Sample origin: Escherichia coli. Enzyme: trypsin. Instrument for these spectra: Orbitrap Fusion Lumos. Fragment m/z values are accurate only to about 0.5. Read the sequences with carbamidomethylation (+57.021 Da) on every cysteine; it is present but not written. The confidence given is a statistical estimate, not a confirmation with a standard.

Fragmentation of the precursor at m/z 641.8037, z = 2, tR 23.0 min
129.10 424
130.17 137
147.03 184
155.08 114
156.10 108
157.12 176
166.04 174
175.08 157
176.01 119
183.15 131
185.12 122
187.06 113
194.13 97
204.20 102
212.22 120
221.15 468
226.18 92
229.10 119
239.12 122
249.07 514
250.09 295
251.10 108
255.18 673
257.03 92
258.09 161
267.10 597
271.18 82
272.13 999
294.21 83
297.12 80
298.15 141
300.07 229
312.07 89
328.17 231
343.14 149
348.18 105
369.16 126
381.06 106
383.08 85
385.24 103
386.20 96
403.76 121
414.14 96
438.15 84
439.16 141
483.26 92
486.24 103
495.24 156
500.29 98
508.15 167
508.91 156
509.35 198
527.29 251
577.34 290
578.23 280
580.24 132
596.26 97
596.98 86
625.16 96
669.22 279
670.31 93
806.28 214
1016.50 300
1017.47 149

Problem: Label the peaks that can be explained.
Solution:
  147.03 y_1
  294.21 y_2
  381.06 y_3
  438.15 y_4
  509.35 y_5
  255.18 y_5^2+
  669.22 y_6
  806.28 y_7
  403.76 y_7^2+
  1016.50 y_9
  577.34 y_10^2+
  267.10 b_2
  129.10 y_1-H2O
  249.07 b_2-H2O
  596.26 b_5-H2O
  239.12 a_2
  670.31 y_6 isotope
  1017.47 y_9 isotope

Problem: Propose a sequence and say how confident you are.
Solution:
1. EHPLHCAGSFK - very strong, 99%

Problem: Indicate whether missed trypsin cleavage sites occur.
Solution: None present.

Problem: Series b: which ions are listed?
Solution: b2.

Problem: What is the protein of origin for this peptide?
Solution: 7-methyl-GTP pyrophosphatase (yceF, P58626), residues 142 to 152.

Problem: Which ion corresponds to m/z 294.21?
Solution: The signal at m/z 294.21 is annotated y_2: the last 2 residues (FK), charge 1+.